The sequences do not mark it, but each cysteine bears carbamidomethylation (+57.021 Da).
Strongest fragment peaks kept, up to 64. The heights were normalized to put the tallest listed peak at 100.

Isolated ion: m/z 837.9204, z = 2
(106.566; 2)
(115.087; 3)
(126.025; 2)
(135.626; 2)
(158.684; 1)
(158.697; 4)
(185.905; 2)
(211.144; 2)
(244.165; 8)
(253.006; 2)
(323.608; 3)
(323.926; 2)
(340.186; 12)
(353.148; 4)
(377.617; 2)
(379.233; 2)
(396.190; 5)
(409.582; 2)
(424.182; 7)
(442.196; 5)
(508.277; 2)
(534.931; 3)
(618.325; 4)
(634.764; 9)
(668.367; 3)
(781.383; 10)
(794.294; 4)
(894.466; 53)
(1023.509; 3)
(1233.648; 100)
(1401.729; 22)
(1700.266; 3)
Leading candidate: EGSPAPLEPEPGAAQPK [very likely]
Modified residues: none
Elemental formula: C73H115N19O26
Mass error: +0.1 ppm
Cleavages seen: 6 of 16
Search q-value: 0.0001
Protein: Forkhead box protein K2 (FOXK2, Q01167)
Protein positions: 396-412
Annotated peaks:
int. PL: 211.144
y2+: 244.165
int. PLE: 340.186
b4-H2O+: 353.148
int. PAPL: 379.233
b5-H2O+: 424.182
b5+: 442.196
int. PAPLE: 508.277
y7+: 668.367
b8+: 781.383
y9+: 894.466
y10+: 1023.509
y12+: 1233.648
y14+: 1401.729

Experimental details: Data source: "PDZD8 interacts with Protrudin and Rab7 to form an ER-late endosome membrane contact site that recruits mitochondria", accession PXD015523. The sample was obtained from Homo sapiens. Digested with trypsin. Instrument of acquisition: Q Exactive Plus. The software merged each recognised isotope cluster into one peak at charge 1.